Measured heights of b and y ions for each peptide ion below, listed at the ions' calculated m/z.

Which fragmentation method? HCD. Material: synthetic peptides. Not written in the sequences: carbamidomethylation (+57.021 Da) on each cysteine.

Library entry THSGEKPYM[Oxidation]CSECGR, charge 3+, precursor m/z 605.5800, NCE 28
239.114 : 52 b2, 326.146 : 6 b3, 392.171 : 2 y3, 512.210 : 1 b5, 521.214 : 2 y4, 524.232 : 1 b9^2, 588.218 : 11 y9^2, 604.247 : 2 b10^2, 608.246 : 4 y5, 640.305 : 2 b6,
652.265 : 5 y10^2, 712.284 : 1 b12^2, 716.786 : 1 y11^2, 745.297 : 15 y12^2, 768.276 : 6 y6, 788.813 : 100 y13^2, 915.312 : 2 y7, 1175.428 : 8 y9

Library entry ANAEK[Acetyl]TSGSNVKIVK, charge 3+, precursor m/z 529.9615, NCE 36
147.113 : 45 y1, 186.087 : 100 b2, 246.181 : 38 y2, 257.124 : 23 b3, 350.739 : 2 y6^2, 359.265 : 20 y3, 386.167 : 4 b4, 394.255 : 6 y7^2, 422.766 : 15 y8^2, 466.282 : 33 y9^2,
487.360 : 33 y4, 516.806 : 29 y10^2, 551.262 : 1 b11^2, 556.273 : 4 b5, 586.429 : 12 y5, 601.859 : 32 y11^2, 666.380 : 10 y12^2, 700.472 : 14 y6, 701.899 : 11 y13^2, 844.525 : 44 y8,
931.557 : 74 y9, 1032.605 : 64 y10, 1202.710 : 7 y11

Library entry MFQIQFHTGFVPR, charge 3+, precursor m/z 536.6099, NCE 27
175.119 : 1 y1, 272.172 : 16 y2, 279.116 : 27 b2, 371.240 : 6 y3, 407.175 : 16 b3, 407.222 : 9 y7^2, 480.756 : 16 y8^2, 518.309 : 3 y4, 520.259 : 3 b4, 544.785 : 25 y9^2,
575.330 : 18 y5, 601.327 : 84 y10^2, 665.357 : 100 y11^2, 676.378 : 28 y6, 738.891 : 98 y12^2, 813.437 : 19 y7, 960.505 : 18 y8, 1088.564 : 14 y9, 1201.648 : 5 y10

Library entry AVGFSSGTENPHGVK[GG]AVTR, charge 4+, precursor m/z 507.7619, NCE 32
171.113 : 63 b2, 175.119 : 16 y1, 228.134 : 24 b3, 276.167 : 13 y2, 344.709 : 4 y5^2, 375.235 : 14 y3, 422.754 : 8 y7^2, 446.272 : 30 y4, 474.920 : 6 y12^3, 491.283 : 48 y8^2,
528.258 : 5 b15^3, 539.809 : 67 y9^2, 596.831 : 22 y10^2, 606.288 : 7 b7, 621.281 : 6 b13^2, 661.352 : 36 y11^2, 688.410 : 19 y5, 711.876 : 36 y12^2, 740.387 : 81 y13^2, 783.903 : 64 y14^2,
787.478 : 10 y6, 827.419 : 100 y15^2, 844.500 : 55 y7, 981.559 : 12 y8, 1078.612 : 30 y9, 1192.655 : 5 y10

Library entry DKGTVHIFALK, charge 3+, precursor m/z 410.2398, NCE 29
147.113 : 100 y1, 244.129 : 4 b2, 260.197 : 33 y2, 319.666 : 20 b6^2, 331.234 : 11 y3, 364.726 : 29 y6^2, 376.208 : 9 b7^2, 414.261 : 10 y7^2, 449.743 : 9 b8^2, 464.784 : 6 y8^2,
478.302 : 41 y4, 485.261 : 22 b9^2, 493.295 : 67 y9^2, 501.267 : 13 b5, 591.386 : 30 y5, 638.326 : 23 b6, 728.445 : 14 y6, 969.515 : 6 b9

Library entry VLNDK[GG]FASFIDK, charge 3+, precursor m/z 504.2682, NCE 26
147.113 : 8 y1, 213.160 : 51 b2, 262.140 : 22 y2, 305.166 : 7 y5^2, 327.203 : 4 b3, 340.684 : 2 y6^2, 342.687 : 9 b5^2, 375.224 : 17 y3, 414.219 : 7 y7^2, 416.222 : 5 b6^2,
442.230 : 8 b4, 451.740 : 5 b7^2, 522.292 : 24 y4, 535.287 : 16 y8^2, 592.801 : 24 y9^2, 609.324 : 100 y5, 649.822 : 97 y10^2, 680.361 : 85 y6, 684.367 : 12 b5, 706.364 : 64 y11^2,
827.430 : 49 y7, 831.436 : 7 b6, 902.473 : 4 b7, 1069.568 : 3 y8

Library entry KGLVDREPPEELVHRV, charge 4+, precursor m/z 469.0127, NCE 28
206.127 : 14 y3^2, 255.661 : 21 y4^2, 274.187 : 7 y2, 312.203 : 17 y5^2, 376.724 : 12 y6^2, 399.727 : 12 b7^2, 411.246 : 88 y3, 448.253 : 17 b8^2, 454.249 : 10 y11^3, 455.245 : 2 b12^3,
489.772 : 2 y8^2, 496.780 : 10 b9^2, 510.315 : 69 y4, 513.303 : 5 b5, 525.614 : 2 y13^3, 538.298 : 14 y9^2, 561.301 : 50 b10^2, 563.309 : 7 y14^3, 582.316 : 60 y15^3, 623.399 : 19 y5,
625.822 : 100 b11^2, 682.364 : 43 b12^2, 731.899 : 2 b13^2, 738.384 : 5 y12^2, 752.441 : 10 y6, 787.918 : 7 y13^2, 798.447 : 2 b7

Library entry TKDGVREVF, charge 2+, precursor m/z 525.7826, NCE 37
166.086 : 10 y1, 230.150 : 13 b2, 265.155 : 1 y2, 345.177 : 6 b3, 393.709 : 4 b7^2, 443.243 : 2 b8^2, 475.259 : 12 y8^2, 550.298 : 6 y4, 649.367 : 4 y5, 706.388 : 69 y6,
786.410 : 3 b7, 821.415 : 100 y7, 885.479 : 2 b8, 949.510 : 3 y8

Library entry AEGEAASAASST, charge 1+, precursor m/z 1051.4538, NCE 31
201.087 : 29 b2, 258.108 : 100 b3, 387.151 : 50 b4, 458.188 : 48 b5, 529.225 : 51 b6, 616.257 : 37 b7, 687.294 : 52 b8, 758.332 : 38 b9